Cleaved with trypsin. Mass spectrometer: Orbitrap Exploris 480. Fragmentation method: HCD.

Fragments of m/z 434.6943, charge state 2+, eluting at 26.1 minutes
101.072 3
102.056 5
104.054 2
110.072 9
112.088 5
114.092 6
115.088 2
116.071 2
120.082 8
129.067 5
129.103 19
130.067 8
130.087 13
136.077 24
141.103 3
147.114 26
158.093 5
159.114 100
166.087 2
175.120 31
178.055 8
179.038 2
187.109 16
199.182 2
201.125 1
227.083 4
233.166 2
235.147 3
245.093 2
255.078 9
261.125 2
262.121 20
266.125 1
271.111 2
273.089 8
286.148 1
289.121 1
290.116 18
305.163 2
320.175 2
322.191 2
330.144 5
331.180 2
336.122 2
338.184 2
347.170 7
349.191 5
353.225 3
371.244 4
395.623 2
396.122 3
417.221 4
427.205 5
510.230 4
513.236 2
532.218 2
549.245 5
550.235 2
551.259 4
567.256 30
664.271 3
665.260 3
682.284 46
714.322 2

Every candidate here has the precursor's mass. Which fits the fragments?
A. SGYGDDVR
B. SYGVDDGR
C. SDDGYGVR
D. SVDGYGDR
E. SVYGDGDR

The answer is D. Count of matched b and y ions: 1 for A, 2 for B, 1 for C, 6 for D and 4 for E.

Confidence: confident, 99%
Annotation: {"112.088": "imm R-NH3", "136.077": "imm Y", "158.093": "y(1)-NH3", "159.114": "a(2)", "175.120": "y(1)", "187.109": "b(2)", "330.144": "y(3)-NH3", "336.122": "internal-DGY", "347.170": "y(3)", "510.230": "y(4)", "549.245": "y(5)-H2O", "550.235": "y(5)-NH3", "567.256": "y(5)", "664.271": "y(6)-H2O", "665.260": "y(6)-NH3", "682.284": "y(6)"}